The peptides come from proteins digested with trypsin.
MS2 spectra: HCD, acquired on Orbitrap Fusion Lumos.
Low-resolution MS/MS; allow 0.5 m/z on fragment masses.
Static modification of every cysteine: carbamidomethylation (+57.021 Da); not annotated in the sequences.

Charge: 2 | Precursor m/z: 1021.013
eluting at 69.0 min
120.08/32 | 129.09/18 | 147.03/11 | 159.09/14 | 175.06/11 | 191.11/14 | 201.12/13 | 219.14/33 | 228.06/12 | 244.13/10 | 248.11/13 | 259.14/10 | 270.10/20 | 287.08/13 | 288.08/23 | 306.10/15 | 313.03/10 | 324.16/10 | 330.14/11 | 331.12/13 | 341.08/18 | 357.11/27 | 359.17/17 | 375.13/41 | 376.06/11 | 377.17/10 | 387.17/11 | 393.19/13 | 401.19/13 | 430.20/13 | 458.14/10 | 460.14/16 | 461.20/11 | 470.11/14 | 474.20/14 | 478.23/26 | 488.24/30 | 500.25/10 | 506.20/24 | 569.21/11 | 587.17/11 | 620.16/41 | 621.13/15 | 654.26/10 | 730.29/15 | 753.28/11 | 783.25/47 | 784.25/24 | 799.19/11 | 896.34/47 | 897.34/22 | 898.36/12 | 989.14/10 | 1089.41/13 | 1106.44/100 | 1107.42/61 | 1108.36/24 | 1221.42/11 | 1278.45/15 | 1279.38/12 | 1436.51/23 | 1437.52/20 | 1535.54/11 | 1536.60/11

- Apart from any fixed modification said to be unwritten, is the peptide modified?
  No reportable modification.

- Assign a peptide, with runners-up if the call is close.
  FASSIVGTGDPILYNEETK
ID confidence: very high, 99%
Could also be: none close

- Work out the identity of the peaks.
  y1-H2O 129.09
y1 147.03
a2 191.11
b2 219.14
y2 248.11
b3-H2O 288.08
b3 306.10
y3-H2O 359.17
b4-H2O 375.13
b4-H2O isotope 376.06
b4 393.19
a5 478.23
b5-H2O or y4-H2O 488.24
y4 or b5 506.20
b6-H2O 587.17
y5 620.16
y5 isotope 621.13
y6 783.25
y6 isotope 784.25
y7 896.34
y7 isotope 897.34
y9 1106.44
y9 isotope 1107.42
y10 1221.42
y11 1278.45
y11 isotope 1279.38
y13 1436.51
y13 isotope 1437.52
y14 or b15 1535.54

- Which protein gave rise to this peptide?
  Fumarylacetoacetase-like C-terminal domain-containing protein (A0A913X7N1), residues 108 to 126.

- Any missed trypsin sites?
  Zero.

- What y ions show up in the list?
  y1, y2, y5, y6, y7, y9, y10, y11 and y13.

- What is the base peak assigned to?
  m/z 1106.44, ion y9, the last 9 residues (PILYNEETK), charge 1+.